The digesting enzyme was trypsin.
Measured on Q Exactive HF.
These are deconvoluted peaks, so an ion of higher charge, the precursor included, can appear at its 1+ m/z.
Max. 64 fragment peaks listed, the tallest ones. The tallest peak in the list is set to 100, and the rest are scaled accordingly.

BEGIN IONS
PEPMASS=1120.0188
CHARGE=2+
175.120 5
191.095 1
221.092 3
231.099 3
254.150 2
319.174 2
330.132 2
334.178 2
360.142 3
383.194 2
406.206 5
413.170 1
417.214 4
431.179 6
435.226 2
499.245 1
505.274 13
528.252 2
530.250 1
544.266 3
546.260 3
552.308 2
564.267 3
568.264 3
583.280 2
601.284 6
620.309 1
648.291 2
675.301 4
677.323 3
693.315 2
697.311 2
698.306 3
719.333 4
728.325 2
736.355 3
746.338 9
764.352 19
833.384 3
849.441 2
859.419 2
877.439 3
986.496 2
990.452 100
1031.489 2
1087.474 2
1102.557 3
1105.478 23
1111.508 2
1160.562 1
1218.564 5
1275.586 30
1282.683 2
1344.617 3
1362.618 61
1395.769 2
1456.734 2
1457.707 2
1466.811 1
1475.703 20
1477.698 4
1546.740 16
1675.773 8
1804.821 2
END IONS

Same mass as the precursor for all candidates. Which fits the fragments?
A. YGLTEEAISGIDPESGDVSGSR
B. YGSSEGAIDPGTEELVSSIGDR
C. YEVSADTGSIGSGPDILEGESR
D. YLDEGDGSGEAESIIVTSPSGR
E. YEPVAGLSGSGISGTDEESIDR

Answer: A (YGLTEEAISGIDPESGDVSGSR). Matches among the b and y ions: 22 for A, 2 for B, 1 for C, 3 for D and 1 for E.

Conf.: very high
Assigned peaks: 990.452 (y10); 1362.618 (y14); 1275.586 (y13); 1105.478 (y11); 1475.703 (b14); 764.352 (b7); 1546.740 (y16); 505.274 (y5); 746.338 (b7-H2O); 1675.773 (y17); 431.179 (int(TEEA)); 1218.564 (y12); 406.206 (y4); 175.120 (y1); 675.301 (b6-H2O); 417.214 (b4-H2O); 677.323 (y7); 360.142 (int(TEE)); 736.355 (a7); 1344.617 (y14-H2O); 231.099 (int(TE)); 877.439 (b8); 221.092 (b2); 546.260 (b5-H2O); 564.267 (b5); 319.174 (y3); 334.178 (b3); 330.132 (int(EEA)); 859.419 (b8-H2O); 693.315 (b6); 1804.821 (y18); 383.194 (int(GIDP)); 435.226 (b4); 1111.508 (p-NH3++); 849.441 (a8); 1087.474 (y11-H2O); 620.309 (y6)